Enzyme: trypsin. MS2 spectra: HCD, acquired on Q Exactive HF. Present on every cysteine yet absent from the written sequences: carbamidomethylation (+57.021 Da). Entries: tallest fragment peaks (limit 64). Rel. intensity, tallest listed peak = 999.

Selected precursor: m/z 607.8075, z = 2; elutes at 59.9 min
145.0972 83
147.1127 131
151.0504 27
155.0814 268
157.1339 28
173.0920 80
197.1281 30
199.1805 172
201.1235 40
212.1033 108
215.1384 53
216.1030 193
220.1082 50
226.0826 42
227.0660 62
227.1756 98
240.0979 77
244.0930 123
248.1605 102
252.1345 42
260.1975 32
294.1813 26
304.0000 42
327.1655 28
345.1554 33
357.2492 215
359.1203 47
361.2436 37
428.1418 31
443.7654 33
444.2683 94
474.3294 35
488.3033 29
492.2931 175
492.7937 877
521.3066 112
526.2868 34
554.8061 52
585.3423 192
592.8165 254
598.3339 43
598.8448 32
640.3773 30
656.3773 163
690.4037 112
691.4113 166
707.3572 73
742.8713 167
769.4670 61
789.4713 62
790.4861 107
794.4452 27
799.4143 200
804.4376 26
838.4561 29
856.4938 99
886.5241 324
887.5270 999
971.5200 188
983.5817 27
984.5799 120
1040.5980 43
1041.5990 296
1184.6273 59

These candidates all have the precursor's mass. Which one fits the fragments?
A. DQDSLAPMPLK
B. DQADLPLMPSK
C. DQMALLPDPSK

Answer: A (DQDSLAPMPLK).

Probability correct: 99%
Assignments:
  147.1127 y1
  226.0826 b2-H2O
  227.0660 b2-NH3
  244.0930 b2
  260.1975 y2
  357.2492 y3
  359.1203 b3
  428.1418 b4-H2O
  585.3423 y5
  656.3773 y6
  769.4670 y7
  856.4938 y8
  971.5200 y9